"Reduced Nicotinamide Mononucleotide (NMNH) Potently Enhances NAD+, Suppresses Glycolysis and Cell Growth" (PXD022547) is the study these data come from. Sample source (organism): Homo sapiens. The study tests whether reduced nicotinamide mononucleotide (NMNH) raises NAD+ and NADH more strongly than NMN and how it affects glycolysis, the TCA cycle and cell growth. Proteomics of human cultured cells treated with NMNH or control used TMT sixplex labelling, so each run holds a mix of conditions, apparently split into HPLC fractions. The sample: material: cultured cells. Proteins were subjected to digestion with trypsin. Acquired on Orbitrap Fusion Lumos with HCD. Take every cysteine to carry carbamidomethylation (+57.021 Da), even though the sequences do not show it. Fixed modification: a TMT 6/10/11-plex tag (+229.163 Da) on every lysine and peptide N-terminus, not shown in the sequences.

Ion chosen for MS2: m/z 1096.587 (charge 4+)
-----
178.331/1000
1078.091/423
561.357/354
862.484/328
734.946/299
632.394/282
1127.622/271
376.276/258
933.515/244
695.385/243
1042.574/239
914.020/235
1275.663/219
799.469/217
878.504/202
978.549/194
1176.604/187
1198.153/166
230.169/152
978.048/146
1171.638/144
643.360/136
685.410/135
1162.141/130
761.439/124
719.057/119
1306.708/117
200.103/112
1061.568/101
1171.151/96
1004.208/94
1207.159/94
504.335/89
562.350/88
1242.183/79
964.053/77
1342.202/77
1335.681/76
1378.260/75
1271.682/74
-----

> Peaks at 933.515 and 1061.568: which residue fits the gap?
Subtraction gives 128.053, which matches the residue mass of glutamine (Q) (128.059).

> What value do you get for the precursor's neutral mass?
4382.319 Da, calculated as (m/z − 1.00728) × 4.

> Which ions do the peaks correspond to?
200.103 [internal-AQ]; 230.169 [intact tag]; 376.276 [y1]; 504.335 [y2]; 561.357 [y3]; 632.394 [y4]; 643.360 [b4]; 685.410 [b8^2+]; 734.946 [b9^2+]; 761.439 [y5]; 799.469 [b10^2+]; 862.484 [y6]; 878.504 [b12^2+]; 914.020 [b13^2+]; 933.515 [y7]; 978.048 [b14^2+]; 978.549 [b14^2+ isotope]; 1042.574 [b15^2+]; 1061.568 [y8]; 1078.091 [b16^2+]; 1127.622 [b17^2+]; 1162.141 [b18-18^2+]; 1171.151 [b18^2+]; 1176.604 [y9]; 1198.153 [b19-17^2+]; 1242.183 [b20^2+]; 1275.663 [y10]

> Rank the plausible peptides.
#1 GLQDLKQQVEGTAQEAVSAAGAAAQQVVDQATEAGQK (confidence 99%)

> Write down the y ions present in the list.
y1, y2, y3, y4, y5, y6, y7, y8, y9 and y10.

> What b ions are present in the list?
b4, b8, b9, b10, b12, b13, b14, b15, b16, b17, b18 and b20.

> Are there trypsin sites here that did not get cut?
The number of missed sites is 1: after K6.

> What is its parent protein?
Adipogenesis regulatory factor (ADIRF, Q15847), residues 5 to 41.